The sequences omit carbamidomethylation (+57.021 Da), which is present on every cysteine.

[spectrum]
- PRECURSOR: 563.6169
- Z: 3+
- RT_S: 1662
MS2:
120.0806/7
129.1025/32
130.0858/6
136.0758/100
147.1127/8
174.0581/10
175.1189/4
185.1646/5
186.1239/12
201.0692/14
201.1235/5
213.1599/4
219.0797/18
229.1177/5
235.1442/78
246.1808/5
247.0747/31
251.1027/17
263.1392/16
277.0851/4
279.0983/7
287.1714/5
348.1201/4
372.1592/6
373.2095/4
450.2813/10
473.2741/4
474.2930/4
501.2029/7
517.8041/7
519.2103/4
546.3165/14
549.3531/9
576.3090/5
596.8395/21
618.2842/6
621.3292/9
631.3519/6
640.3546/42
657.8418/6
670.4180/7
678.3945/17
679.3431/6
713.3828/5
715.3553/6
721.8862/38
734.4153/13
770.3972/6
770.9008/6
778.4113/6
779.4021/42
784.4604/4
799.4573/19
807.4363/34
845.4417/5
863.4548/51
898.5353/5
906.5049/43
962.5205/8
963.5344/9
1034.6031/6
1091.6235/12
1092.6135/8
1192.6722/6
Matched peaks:
imm. Y: 136.0758
y7+: 906.5049
y11++: 640.3546
y13++: 779.4021
y12++: 721.8862
y6+: 807.4363
y1-H2O+: 129.1025
b2+: 247.0747
y10++: 596.8395
a2+: 219.0797
internal YS: 251.1027
y5+: 678.3945
y9++: 546.3165
y9+: 1091.6235
internal GK: 186.1239
y3+: 450.2813
y4+: 549.3531
y1+: 147.1127
internal DY: 279.0983
y8++: 517.8041
imm. F: 120.0806
y13-H2O++ 13C: 770.9008
y1-NH3+: 130.0858
y10+: 1192.6722
y8+: 1034.6031
y11-H2O++: 631.3519
y13-H2O++: 770.3972
internal VE: 229.1177
internal TGK: 287.1714
internal VE-CO: 201.1235
Peptide: MDYSTGKVEEVFRK (firm, 99%)
Modifications: none; Calculated monoisotopic mass: 1687.8240 Da; Precursor mass error: +2.9 ppm; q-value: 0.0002; Taxon: Anaerostipes caccae

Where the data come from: Organisms in this study: Anaerostipes caccae and Pseudoramibacter alactolyticus. Recorded for this sample: material: cells; time: mid-exponential phase. The peptides result from digestion with trypsin. MS instrument: Q Exactive | fragmentation: HCD.